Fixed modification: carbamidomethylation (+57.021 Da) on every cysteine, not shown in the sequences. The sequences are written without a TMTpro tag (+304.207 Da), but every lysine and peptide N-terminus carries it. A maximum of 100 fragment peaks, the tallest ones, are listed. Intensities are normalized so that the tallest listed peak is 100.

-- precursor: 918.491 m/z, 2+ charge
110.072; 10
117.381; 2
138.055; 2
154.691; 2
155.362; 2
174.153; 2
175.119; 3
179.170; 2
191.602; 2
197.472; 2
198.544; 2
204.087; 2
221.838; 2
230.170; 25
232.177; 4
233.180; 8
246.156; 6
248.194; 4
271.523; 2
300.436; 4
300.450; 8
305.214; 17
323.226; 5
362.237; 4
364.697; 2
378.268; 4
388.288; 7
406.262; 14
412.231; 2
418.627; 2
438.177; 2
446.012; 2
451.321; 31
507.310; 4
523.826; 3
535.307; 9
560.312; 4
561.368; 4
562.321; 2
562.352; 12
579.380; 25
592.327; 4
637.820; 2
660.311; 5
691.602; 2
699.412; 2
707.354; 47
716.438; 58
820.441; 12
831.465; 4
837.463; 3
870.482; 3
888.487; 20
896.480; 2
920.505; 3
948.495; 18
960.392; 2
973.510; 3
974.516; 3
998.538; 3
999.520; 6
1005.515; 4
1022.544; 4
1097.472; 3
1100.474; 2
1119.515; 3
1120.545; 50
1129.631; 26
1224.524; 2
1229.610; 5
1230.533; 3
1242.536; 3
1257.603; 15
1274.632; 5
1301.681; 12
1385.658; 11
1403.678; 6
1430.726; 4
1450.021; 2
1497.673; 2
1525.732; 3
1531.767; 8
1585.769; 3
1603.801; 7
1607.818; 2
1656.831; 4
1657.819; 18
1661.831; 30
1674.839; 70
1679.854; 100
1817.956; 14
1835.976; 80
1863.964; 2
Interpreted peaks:
451.32: y1
579.38: y2
716.44: y3
831.47: y4
888.49: y5
1129.63: y7
1301.68: y9
1430.73: y10
406.26: b1
535.31: b2
592.33: b3
707.35: b4
820.44: b5
948.50: b6
1005.52: b7
1120.55: b8
1257.60: b9
1385.66: b10
561.37: y2-H2O
562.35: y2-NH3
699.41: y3-NH3
870.48: y5-H2O
998.54: y6-H2O
999.52: y6-NH3
378.27: a1
507.31: a2
920.51: a6
1229.61: a9
1835.98: p
110.07: immonium H
305.21: whole tag
Candidate: TEGDLQGDHQK (confidence 0.99)
Mods: only the fixed ones
Elemental formula: C65[13C]14H128N18[15N]4O27
Calculated monoisotopic mass: 1834.9670 Da
Explained intensity: 54%
Bond coverage: 10 of 10
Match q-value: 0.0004
From protein: Complex I intermediate-associated protein 30, mitochondrial (NDUFAF1, Q9Y375)
Taxon: Homo sapiens
Measured neutral mass: 1834.967 Da

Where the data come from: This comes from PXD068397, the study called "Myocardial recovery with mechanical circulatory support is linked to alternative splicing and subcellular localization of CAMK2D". organism=Homo sapiens. Protease used: trypsin. What were the spectra measured on? Q Exactive HF-X. Peaks come from MaxQuant's processed lists, in which most multiply charged fragments are given as 1+.